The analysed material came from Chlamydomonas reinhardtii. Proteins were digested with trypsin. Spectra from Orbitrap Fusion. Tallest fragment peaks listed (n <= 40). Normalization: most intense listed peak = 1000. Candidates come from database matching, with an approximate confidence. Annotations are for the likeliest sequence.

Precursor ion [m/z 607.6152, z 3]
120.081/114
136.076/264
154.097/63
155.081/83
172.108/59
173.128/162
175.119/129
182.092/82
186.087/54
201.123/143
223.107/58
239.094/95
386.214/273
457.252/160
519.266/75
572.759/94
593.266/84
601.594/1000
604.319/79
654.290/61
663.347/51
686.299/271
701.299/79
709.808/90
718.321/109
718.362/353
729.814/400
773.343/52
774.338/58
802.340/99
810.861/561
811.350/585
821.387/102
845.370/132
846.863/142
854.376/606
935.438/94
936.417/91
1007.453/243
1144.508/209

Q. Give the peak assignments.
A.
ion	m/z
Y immonium	136.076
a2	173.128
y1	175.119
internal GQ	186.087
b2	201.123
y4	519.266
y10++	572.759
y11++	654.290
b13-H2O++	686.299
y12-NH3++	709.808
y12++	718.321
y13-H2O++	773.343
y14-NH3++	802.340
y14++	810.861
y7	821.387
y15-H2O++	845.370
y15++	854.376
y8	936.417
y9	1007.453
y10	1144.508

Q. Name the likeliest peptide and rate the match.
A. LSGQQYHADNTSSWAR (confidence 0.99)